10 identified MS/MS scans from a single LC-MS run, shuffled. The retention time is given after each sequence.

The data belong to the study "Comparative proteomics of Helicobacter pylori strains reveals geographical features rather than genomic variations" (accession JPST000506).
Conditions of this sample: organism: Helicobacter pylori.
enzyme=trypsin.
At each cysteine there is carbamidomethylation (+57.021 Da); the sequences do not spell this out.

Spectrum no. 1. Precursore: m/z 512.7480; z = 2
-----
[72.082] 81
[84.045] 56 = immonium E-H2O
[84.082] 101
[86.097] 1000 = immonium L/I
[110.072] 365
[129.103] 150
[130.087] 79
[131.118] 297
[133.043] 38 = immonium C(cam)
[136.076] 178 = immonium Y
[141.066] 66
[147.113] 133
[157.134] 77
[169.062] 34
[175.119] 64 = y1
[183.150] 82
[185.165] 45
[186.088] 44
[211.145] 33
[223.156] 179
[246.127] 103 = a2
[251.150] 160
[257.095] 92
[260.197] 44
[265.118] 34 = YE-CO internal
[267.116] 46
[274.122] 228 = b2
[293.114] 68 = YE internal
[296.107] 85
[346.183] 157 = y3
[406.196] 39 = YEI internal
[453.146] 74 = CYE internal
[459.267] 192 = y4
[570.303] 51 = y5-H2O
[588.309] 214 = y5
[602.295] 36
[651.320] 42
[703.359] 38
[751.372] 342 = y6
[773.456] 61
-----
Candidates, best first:
- ICYEIGNR (near certain)
Eluted at 43.3 min

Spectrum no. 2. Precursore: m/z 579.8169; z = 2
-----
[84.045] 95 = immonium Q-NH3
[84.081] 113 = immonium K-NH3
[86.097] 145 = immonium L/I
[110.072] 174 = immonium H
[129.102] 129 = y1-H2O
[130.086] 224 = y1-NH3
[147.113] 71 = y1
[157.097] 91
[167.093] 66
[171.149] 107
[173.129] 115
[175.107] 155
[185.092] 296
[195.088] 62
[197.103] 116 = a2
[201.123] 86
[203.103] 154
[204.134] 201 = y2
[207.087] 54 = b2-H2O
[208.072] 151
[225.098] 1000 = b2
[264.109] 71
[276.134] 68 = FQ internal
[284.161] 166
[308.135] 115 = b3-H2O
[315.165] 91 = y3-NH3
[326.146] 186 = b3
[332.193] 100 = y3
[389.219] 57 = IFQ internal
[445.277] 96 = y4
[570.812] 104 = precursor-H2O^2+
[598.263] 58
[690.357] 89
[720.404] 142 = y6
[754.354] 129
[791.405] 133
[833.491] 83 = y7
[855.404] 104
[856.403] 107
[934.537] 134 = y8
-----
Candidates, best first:
- SHTIFQLQGK (near certain)
Eluted at 60.8 min

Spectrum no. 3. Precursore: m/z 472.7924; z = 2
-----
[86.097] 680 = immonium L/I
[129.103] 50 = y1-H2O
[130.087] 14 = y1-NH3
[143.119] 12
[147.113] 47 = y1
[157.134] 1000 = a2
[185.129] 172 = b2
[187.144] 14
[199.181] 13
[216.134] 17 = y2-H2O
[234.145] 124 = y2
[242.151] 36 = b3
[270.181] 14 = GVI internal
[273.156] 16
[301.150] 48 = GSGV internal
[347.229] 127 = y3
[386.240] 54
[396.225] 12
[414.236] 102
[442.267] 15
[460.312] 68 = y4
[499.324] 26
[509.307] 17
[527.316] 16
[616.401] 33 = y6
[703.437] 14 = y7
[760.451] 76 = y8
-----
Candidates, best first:
- ALGSGVIISK (near certain)
Eluted at 54.4 min

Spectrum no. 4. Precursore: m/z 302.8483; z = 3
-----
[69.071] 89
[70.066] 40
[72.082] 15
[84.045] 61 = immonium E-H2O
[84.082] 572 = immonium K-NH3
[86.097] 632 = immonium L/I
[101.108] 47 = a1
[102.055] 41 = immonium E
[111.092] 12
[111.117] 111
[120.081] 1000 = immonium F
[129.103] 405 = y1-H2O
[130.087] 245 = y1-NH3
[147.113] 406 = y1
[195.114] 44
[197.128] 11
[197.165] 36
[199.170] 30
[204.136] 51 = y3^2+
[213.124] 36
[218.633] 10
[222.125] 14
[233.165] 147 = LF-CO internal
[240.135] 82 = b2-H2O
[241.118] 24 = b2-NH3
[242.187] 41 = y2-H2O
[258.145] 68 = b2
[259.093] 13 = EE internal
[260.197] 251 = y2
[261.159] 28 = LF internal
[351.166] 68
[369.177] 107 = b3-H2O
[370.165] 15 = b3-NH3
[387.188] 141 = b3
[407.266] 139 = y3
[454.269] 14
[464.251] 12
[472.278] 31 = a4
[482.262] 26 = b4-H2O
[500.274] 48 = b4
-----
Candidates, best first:
- KEELFLK (near certain)
Eluted at 33.0 min

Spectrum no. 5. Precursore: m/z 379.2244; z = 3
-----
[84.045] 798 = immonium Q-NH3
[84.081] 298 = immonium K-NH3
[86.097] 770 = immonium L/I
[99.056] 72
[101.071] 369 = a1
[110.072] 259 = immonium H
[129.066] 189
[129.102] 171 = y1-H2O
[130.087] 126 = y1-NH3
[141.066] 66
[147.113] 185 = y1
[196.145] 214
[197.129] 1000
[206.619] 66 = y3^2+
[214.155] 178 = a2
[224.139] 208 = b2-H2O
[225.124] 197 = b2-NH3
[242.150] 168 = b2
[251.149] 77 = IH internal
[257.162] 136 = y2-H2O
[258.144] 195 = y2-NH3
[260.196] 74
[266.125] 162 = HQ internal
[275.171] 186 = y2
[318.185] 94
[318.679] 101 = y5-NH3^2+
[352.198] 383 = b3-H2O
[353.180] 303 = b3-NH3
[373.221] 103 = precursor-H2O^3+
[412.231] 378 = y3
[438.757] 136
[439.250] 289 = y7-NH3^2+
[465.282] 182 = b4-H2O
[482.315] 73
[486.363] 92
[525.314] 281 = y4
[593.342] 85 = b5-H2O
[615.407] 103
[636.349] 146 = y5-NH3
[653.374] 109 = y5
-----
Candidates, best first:
- QLQLQIHQK (near certain)
Eluted at 24.1 min

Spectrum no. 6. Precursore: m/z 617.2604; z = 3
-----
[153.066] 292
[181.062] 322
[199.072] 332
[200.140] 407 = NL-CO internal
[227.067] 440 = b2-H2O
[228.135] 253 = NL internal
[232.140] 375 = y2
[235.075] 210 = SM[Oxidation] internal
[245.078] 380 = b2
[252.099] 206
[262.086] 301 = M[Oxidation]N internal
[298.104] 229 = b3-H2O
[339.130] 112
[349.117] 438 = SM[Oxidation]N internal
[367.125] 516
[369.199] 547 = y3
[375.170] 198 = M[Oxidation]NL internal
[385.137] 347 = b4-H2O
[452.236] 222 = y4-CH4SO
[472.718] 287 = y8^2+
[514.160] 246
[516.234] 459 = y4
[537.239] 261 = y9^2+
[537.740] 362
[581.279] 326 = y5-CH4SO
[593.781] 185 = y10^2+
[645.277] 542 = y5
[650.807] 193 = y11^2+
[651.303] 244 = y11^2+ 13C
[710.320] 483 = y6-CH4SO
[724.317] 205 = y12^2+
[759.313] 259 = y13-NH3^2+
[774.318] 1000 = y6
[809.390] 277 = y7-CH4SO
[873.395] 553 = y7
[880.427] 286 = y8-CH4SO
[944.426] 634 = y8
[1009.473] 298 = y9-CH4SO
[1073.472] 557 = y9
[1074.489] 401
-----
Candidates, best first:
- EDASM[Oxidation]NLEAVEEM[Oxidation]HGR (near certain)
Eluted at 64.1 min

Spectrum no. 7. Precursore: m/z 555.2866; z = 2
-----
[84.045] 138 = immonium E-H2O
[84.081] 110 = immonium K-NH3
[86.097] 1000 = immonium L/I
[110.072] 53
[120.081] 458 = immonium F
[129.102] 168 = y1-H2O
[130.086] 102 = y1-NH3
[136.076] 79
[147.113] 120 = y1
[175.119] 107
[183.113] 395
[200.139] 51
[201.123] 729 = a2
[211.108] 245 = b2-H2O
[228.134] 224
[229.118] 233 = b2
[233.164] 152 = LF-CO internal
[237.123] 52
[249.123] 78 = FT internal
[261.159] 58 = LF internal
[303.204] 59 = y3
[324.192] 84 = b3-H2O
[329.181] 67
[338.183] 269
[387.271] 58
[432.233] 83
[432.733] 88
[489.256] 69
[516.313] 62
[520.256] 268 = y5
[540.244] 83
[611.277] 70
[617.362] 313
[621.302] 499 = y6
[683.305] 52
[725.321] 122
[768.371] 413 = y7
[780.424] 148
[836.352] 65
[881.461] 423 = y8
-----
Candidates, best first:
- EVLFTGCGVK (near certain)
Another precursor seems to contribute: LNTYTEVLR/2 at m/z 554.80, with 175.119 is y1, 228.134 is b2, 329.181 is b3, 387.271 is y3, 516.313 is y4, 617.362 is y5, 780.424 is y6
Eluted at 87.1 min

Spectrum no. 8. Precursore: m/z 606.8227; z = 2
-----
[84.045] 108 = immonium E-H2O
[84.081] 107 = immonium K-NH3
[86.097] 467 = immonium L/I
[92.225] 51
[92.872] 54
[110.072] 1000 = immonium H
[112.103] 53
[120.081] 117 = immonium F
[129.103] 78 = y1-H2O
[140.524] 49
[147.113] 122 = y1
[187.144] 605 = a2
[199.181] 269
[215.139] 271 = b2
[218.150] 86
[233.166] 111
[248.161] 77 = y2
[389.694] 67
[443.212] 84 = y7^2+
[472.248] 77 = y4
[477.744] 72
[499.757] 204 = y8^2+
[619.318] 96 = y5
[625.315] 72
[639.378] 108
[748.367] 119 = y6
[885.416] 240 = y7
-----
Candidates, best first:
- TILHEFSHTK (near certain)
Eluted at 13.1 min

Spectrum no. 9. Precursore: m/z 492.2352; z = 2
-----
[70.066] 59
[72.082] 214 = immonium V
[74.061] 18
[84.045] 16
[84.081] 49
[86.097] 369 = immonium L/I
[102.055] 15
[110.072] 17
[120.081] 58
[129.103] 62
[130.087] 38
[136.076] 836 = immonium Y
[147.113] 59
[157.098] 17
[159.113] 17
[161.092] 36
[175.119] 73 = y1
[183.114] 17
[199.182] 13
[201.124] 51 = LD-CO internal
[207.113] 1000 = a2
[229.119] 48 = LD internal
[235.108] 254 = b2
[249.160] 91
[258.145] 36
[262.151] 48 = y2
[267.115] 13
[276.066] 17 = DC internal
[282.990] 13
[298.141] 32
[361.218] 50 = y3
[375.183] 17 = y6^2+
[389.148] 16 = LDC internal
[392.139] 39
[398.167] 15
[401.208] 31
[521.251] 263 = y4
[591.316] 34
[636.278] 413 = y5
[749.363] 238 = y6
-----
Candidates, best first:
- AYLDCVSR (near certain)
Eluted at 32.6 min

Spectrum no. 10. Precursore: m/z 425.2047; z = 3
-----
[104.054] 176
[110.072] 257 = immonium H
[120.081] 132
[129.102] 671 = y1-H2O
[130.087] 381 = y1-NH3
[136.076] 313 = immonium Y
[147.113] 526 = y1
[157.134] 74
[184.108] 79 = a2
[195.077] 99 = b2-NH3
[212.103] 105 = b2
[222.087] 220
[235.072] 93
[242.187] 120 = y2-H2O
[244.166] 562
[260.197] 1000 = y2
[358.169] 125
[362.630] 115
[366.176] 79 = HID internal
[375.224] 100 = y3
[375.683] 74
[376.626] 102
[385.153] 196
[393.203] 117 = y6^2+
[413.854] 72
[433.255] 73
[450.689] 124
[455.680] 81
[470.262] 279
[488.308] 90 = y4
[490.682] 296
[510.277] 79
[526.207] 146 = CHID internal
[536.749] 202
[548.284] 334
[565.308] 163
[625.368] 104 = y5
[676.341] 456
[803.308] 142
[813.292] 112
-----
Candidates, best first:
- NPGGYCHIDLK (near certain)
Eluted at 40.6 min